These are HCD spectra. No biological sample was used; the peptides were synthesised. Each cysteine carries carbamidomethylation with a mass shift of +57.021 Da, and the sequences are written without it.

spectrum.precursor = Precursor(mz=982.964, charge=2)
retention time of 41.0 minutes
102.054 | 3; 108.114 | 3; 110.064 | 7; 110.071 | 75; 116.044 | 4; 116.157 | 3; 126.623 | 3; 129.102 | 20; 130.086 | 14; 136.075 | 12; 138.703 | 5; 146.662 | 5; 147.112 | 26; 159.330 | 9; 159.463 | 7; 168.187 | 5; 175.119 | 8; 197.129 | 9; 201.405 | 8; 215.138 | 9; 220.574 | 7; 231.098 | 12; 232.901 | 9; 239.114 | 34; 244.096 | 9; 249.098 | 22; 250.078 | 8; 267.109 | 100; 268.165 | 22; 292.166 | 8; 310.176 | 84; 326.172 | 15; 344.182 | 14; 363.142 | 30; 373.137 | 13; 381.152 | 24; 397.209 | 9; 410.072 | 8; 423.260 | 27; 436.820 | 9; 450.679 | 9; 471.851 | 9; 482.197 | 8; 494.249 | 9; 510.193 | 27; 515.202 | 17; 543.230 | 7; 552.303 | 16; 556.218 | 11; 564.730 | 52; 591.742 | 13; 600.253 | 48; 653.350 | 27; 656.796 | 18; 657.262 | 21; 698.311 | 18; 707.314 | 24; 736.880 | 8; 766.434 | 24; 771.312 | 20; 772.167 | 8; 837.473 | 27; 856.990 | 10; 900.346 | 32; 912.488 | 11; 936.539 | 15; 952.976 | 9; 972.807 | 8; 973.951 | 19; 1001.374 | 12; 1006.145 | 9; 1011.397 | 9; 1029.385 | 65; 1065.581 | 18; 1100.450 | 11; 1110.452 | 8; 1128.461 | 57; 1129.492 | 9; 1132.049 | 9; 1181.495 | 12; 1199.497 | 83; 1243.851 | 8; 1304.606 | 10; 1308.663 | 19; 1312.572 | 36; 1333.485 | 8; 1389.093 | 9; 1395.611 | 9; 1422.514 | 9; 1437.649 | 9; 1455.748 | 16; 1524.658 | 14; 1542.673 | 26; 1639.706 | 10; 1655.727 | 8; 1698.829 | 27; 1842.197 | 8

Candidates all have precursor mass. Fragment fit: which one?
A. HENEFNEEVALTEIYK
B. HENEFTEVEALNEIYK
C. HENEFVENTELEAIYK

Selected: A, HENEFNEEVALTEIYK. Count the b and y ions that match: 28 for A, 14 for B and 13 for C.

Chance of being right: 99%
Identified fragments:
m/z 147.112: y1 +K
m/z 310.176: y2 +Y
m/z 423.260: y3 +I
m/z 552.303: y4 +E
m/z 653.350: y5 +T
m/z 766.434: y6 +L
m/z 837.473: y7 +A
m/z 936.539: y8 +V
m/z 1065.581: y9 +E
m/z 1308.663: y11 +NE
m/z 1455.748: y12 +F
m/z 1698.829: y14 +NE
m/z 267.109: b2 +HE
m/z 381.152: b3 +N
m/z 510.193: b4 +E
m/z 657.262: b5 +F
m/z 771.312: b6 +N
m/z 900.346: b7 +E
m/z 1029.385: b8 +E
m/z 515.202: b8++
m/z 1128.461: b9 +V
m/z 564.730: b9++
m/z 1199.497: b10 +A
m/z 600.253: b10++
m/z 1312.572: b11 +L
m/z 656.796: b11++
m/z 707.314: b12++ +T
m/z 1542.673: b13 +E
m/z 129.102: y1-H2O
m/z 130.086: y1-NH3
m/z 292.166: y2-H2O
m/z 249.098: b2-H2O
m/z 363.142: b3-H2O
m/z 1110.452: b9-H2O
m/z 556.218: b9-NH3++
m/z 1181.495: b10-H2O
m/z 591.742: b10-NH3++
m/z 1395.611: b12-H2O
m/z 698.311: b12-H2O++
m/z 1524.658: b13-H2O
m/z 239.114: a2
m/z 482.197: a4
m/z 973.951: prec-H2O++
m/z 197.129: int(LT-H2O)
m/z 215.138: int(LT)
m/z 231.098: int(TE)
m/z 326.172: int(LTE-H2O)
m/z 344.182: int(LTE)
m/z 373.137: int(ENE)
m/z 102.054: imm(E)
m/z 110.071: imm(H)
m/z 136.075: imm(Y)